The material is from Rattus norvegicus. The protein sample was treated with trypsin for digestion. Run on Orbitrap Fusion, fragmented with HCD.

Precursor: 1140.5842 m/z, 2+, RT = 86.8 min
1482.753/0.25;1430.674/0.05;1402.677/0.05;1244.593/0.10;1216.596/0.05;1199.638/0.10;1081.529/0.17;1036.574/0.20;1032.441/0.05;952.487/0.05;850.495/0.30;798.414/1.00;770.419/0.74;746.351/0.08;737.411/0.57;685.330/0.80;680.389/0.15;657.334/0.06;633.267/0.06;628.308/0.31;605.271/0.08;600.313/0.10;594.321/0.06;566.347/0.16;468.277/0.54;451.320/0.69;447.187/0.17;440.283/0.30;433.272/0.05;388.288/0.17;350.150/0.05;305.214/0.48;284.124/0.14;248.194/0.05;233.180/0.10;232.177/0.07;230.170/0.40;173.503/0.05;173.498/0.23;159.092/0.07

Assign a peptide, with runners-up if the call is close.
1. [+304.2071]-YC[+57.0215]GLPGEYWLGNDK[+304.2071], firm, 99%

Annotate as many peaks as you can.
159.09 is Imm-W | 284.12 is internal-PGE | 305.21 is whole tag | 350.15 is internal-YW | 440.28 is a1 | 447.19 is internal-PGEY | 451.32 is y1 | 468.28 is b1 | 566.35 is y2 | 628.31 is b2 | 633.27 is internal-PGEYW | 657.33 is a3 | 680.39 is y3 | 685.33 is b3 | 737.41 is y4 | 746.35 is internal-PGEYWL | 770.42 is a4 | 798.41 is b4 | 850.50 is y5 | 952.49 is b6 | 1036.57 is y6 | 1081.53 is b7 | 1199.64 is y7 | 1216.60 is a8 | 1244.59 is b8 | 1402.68 is a9 | 1430.67 is b9 | 1482.75 is y10

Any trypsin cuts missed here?
Count: 0.

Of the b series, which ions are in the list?
b1, b2, b3, b4, b6, b7, b8 and b9.

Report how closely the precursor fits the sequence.
By calculation the m/z is 1140.5844, which means an error of -0.1 ppm.